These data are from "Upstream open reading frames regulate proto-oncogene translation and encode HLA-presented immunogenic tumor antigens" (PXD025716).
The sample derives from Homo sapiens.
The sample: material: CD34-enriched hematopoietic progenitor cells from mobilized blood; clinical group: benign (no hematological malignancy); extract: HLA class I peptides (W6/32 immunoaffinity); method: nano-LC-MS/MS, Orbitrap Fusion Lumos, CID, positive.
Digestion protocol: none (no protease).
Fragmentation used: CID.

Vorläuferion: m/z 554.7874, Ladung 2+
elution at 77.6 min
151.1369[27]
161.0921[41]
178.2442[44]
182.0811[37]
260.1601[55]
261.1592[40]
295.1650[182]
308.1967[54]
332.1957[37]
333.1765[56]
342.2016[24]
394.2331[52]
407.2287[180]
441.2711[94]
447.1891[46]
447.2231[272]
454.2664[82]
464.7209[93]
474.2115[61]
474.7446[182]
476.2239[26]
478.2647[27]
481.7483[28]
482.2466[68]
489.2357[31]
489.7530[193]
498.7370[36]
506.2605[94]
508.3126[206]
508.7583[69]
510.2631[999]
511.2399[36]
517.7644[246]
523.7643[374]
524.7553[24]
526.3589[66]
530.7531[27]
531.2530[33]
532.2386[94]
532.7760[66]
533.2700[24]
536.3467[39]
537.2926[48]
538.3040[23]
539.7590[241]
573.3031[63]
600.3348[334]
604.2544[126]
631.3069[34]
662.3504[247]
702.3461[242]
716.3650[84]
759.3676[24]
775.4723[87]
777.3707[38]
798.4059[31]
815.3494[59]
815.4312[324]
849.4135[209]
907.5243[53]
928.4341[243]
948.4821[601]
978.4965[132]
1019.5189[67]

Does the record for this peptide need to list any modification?
No modification to report.

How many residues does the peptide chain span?
The peptide is 11 residues long.

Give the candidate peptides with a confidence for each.
FLADPSAFVAA
Confidence: 99%

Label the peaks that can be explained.
mz,ion
161.0921,y2
260.1601,y3
261.1592,b2
332.1957,b3
407.2287,y4
447.2231,b4
478.2647,y5
573.3031,internal PSAFVA
631.3069,b6
662.3504,y7
702.3461,b7
759.3676,y8-H2O
777.3707,y8
849.4135,b8
948.4821,b9
1019.5189,b10
Another precursor seems to contribute: VLM[Oxidation]ENIVYL/2 at m/z 555.30, with y2 295.1650, y3 394.2331, b4 489.2357, b6 716.3650, b7 815.4312, b8 978.4965